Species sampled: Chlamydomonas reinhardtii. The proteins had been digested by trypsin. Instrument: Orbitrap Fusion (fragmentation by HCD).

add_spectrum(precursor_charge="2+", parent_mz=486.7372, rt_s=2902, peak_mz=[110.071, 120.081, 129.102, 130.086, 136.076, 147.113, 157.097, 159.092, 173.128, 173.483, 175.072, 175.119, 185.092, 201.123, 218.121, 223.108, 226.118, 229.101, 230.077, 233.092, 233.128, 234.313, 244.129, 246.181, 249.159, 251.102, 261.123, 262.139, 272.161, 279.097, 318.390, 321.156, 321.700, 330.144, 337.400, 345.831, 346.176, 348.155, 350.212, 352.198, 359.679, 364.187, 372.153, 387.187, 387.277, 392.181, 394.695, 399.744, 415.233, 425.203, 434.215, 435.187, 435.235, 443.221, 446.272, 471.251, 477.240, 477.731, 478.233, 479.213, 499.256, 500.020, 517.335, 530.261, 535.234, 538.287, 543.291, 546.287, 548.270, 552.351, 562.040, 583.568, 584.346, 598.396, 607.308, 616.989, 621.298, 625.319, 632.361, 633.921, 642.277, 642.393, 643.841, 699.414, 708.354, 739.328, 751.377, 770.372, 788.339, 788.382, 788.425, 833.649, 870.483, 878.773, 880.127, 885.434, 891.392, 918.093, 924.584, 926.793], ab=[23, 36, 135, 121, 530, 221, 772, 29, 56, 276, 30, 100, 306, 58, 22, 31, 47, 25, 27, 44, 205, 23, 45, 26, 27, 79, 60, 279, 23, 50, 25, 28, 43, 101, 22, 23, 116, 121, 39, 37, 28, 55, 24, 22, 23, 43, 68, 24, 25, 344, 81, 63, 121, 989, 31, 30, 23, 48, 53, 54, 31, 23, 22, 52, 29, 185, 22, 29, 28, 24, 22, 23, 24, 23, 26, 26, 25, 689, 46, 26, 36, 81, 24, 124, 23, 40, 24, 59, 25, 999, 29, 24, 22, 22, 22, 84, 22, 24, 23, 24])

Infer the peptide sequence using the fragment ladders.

Precursor: m/z 486.7372; charge: 2+; neutral mass: 971.460 Da.

Take water plus a proton (19.018) as the start and read the y series from the C-terminus:
y1 147.113: +128.095 = K
y2 262.139: +115.026 = D
y3 425.203: +163.064 = Y
y4 538.287: +113.084 = L/I
y5 625.319: +87.032 = S
y6 788.382: +163.063 = Y
y7 885.434: +97.052 = P
MH+ exceeds the last y ion by 87.03, corresponding to S

From the N-terminus, the b series, with one proton (1.007) as its origin:
b2 185.092: +184.085 = a gap, perhaps P + S
b3 348.155: +163.063 = Y
b4 435.187: +87.032 = S
b5 548.270: +113.083 = L/I
Step from the last b ion to MH+ less water: 406.19 = a gap, not read here

Assigned peptide SPYSLYDK, theoretical mass 971.460 Da. The masses do not tell L from I, so that choice is not read from the ladders.

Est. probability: 99%
Fragment ions: {"y6": 788.382, "y7²⁺": 443.221, "a2": 157.097, "y5": 625.319, "immonium Y": 136.076, "y3": 425.203, "b2": 185.092, "y2": 262.139, "y1": 147.113, "int PY-CO": 233.128, "y4": 538.287, "y1-H2O": 129.102, "y1-NH3": 130.086, "b3": 348.155, "int YSL-H2O": 346.176, "b3-H2O": 330.144, "y7": 885.434, "y7-H2O²⁺": 434.215, "int YS": 251.102, "y6²⁺": 394.695, "b4": 435.187, "int PY": 261.123, "y6-H2O": 770.372, "int SL": 201.123, "int SL-CO": 173.128, "int YSL": 364.187, "int SLYD": 479.213, "p-H2O²⁺ 13C": 478.233, "b5-H2O": 530.261, "int YD": 279.097, "p-H2O²⁺": 477.731, "y2-H2O": 244.129, "int YS-H2O": 233.092, "int LYD": 392.181, "int PYSLYD": 739.328, "int YS-CO": 223.108, "b5": 548.270, "y5-H2O": 607.308}